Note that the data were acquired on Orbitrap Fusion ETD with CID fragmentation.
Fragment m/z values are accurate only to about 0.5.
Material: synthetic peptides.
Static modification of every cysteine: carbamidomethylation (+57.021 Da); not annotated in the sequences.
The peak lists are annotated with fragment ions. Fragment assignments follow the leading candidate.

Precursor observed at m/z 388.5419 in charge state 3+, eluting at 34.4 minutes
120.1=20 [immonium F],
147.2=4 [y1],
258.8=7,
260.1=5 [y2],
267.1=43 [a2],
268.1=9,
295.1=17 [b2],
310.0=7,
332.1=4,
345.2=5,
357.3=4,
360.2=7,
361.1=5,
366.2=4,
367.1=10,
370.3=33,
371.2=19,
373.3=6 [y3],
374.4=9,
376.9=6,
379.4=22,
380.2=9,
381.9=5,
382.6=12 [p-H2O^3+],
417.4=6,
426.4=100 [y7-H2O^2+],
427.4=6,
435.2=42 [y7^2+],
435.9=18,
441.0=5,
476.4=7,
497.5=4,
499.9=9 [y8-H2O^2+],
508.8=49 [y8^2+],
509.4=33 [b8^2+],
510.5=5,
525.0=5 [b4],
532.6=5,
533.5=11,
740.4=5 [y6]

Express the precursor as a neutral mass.
(m/z − 1.00728) × 3 = 1162.604 Da.

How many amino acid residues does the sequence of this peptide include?
9 residues.

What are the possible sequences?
{"FFETEHLLK": "secure, 99%"}

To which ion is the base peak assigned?
Peak at m/z 426.4, assigned y7-H2O^2+: the last 7 residues (ETEHLLK), charge 2+ after loss of water.

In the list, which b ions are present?
b2, b4 and b8.

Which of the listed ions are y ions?
y1, y2, y3, y6, y7 and y8.

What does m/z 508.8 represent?
The signal at m/z 508.8 corresponds to y8^2+, namely the last 8 residues (FETEHLLK), charge 2+.